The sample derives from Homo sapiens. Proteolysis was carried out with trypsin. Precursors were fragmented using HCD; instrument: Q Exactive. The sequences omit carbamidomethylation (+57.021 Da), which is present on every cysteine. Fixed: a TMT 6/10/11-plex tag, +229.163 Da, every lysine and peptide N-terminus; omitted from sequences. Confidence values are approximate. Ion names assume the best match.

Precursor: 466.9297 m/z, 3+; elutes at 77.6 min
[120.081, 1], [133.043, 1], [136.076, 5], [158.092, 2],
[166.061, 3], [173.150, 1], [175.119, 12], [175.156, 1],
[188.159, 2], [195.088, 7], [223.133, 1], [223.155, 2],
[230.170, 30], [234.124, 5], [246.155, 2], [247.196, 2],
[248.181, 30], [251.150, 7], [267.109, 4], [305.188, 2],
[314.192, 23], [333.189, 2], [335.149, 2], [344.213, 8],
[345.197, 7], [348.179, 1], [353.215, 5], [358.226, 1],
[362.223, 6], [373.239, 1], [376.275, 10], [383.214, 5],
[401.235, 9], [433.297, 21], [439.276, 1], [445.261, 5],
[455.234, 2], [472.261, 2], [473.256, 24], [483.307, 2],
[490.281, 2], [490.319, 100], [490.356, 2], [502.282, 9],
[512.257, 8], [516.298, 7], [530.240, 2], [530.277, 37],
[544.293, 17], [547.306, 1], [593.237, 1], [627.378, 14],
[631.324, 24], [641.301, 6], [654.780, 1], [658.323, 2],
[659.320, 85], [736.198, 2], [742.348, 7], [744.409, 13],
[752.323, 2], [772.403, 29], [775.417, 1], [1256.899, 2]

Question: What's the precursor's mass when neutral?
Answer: From (m/z − 1.00728) × 3 we get 1397.767 Da.

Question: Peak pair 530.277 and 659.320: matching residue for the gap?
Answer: A gap of 129.043 fits glutamate (E), residue mass 129.043.

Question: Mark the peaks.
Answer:
195.088	internal HG
223.155	internal LH-CO
230.170	whole tag
251.150	internal LH
314.192	y(4)^2
344.213	b(1)
362.223	y(5)-NH3^2
373.239	a(2)
376.275	y(1)
401.235	b(2)
433.297	y(2)
455.234	b(6)^2
490.319	y(3)
502.282	a(3)
512.257	b(8)^2
530.277	b(3)
627.378	y(4)
631.324	a(4)
659.320	b(4)
744.409	a(5)
772.403	b(5)

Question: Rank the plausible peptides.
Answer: NGEELHGGK
Confidence: 0.99
Probable co-eluting peptide: DQALTEEHAR, charge 3, m/z 466.91; its peaks: y(1) 175.119, y(2) 246.155, y(3) 383.214, b(2) 473.256, b(3) 544.293, y(5) 641.301, y(6) 742.348